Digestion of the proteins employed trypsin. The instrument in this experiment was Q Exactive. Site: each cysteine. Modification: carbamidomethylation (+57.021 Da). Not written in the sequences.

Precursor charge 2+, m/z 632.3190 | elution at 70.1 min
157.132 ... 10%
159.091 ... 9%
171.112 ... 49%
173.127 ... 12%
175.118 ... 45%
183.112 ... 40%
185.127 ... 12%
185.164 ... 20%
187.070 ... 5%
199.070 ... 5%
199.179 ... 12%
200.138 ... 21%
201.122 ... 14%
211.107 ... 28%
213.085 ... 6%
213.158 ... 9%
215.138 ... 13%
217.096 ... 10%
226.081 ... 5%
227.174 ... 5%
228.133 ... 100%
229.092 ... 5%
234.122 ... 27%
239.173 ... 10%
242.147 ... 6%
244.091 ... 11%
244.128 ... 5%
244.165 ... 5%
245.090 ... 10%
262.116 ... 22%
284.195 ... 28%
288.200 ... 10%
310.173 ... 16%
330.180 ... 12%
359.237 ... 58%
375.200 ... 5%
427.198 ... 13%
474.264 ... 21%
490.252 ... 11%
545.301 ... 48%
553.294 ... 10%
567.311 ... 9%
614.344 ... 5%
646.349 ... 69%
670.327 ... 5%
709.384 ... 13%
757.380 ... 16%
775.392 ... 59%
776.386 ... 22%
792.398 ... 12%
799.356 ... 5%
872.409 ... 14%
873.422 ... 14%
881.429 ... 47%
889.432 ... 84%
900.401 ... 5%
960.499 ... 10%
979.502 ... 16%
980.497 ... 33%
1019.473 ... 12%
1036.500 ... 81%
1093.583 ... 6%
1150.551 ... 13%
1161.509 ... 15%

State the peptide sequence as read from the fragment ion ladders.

The precursor ion at m/z 632.3190 carries charge 2+, so its neutral mass is 1262.623 Da.

Starting from water plus a proton (19.018), the y series reads from the C-terminus:
y1 175.118: +156.100 = R
y2 288.200: +113.082 = L/I
y3 359.237: +71.037 = A
y4 474.264: +115.027 = D
y5 545.301: +71.037 = A
y6 646.349: +101.048 = T
y7 775.392: +129.043 = E
y8 889.432: +114.040 = N
y9 1036.500: +147.068 = F
y10 1150.551: +114.051 = N
Delta mass, final y ion to intact peptide (MH+): 113.08 = L/I

The b ladder begins at 1.007 (a proton) and is read from the N-terminus:
b2 228.133: +227.126 = a mass that would fit A + R, or L/I + N, or Q + V
b3 375.200: +147.067 = F

Match: LNFNETADAIR, calculated mass 1262.626 Da. The ladders do not distinguish L from I.

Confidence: 99%
Fragment annotation: {"int AI-CO": 157.132, "y1": 175.118, "int AI": 185.127, "int AD": 187.070, "a2": 200.138, "b2-NH3": 211.107, "int NE-H2O": 226.081, "b2": 228.133, "int NF-CO": 234.122, "int NE": 244.091, "int NF": 262.116, "y2": 288.200, "y3": 359.237, "b3": 375.200, "y4": 474.264, "y5": 545.301, "y6": 646.349, "y7-H2O": 757.380, "y7": 775.392, "y8-NH3": 872.409, "y8": 889.432, "y9-NH3": 1019.473, "y9": 1036.500, "y10": 1150.551}